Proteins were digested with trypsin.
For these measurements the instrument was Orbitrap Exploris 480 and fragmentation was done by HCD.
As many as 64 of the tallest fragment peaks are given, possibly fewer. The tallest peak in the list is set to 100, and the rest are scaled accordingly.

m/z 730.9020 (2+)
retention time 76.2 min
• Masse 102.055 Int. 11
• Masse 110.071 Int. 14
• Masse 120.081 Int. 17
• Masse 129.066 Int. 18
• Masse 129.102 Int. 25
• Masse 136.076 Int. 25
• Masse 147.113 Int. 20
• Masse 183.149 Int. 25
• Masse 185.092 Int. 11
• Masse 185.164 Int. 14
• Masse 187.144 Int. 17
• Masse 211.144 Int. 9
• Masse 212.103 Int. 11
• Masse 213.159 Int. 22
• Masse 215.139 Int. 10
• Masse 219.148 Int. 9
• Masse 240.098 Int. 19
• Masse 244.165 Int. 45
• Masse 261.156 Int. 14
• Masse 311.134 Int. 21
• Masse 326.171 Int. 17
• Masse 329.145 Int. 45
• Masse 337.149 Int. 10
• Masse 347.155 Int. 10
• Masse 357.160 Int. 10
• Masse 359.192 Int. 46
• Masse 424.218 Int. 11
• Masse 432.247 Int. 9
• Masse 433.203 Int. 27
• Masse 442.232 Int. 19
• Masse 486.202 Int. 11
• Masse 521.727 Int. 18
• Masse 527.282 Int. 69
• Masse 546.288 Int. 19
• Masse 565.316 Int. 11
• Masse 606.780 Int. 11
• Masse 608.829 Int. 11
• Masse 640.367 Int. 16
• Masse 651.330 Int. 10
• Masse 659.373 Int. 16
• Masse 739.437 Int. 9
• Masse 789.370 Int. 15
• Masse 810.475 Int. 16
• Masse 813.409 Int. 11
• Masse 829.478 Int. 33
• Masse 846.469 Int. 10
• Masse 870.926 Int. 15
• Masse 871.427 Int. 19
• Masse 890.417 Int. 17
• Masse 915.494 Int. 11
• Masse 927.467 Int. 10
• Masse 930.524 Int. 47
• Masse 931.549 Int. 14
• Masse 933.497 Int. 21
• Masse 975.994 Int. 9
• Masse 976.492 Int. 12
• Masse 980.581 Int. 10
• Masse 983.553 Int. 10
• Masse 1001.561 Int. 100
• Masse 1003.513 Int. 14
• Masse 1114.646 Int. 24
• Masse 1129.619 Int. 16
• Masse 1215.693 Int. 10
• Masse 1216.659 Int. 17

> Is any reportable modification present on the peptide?
No.

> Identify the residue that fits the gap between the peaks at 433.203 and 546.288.
Taking the difference yields 113.085, in agreement with leucine or isoleucine (L/I), residue mass 113.084.

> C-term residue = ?
The residue is lysine (K).

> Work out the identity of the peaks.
[(147.113, "y1"), (261.156, "y2"), (433.203, "y4"), (546.288, "y5"), (659.373, "y6"), (829.478, "y8"), (930.524, "y9"), (1001.561, "y10"), (1114.646, "y11"), (1215.693, "y12"), (347.155, "b4"), (129.102, "y1-H2O"), (983.553, "y10-H2O"), (329.145, "b4-H2O"), (442.232, "b5-H2O")]

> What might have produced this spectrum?
#1 SGTTIATGLLLGDNK: 99%
Likely interfering peptide: FVSPVSGVVTSVER/2 at m/z 731.90, with y8 846.469, y9 933.497, y11 1129.619, y12 1216.659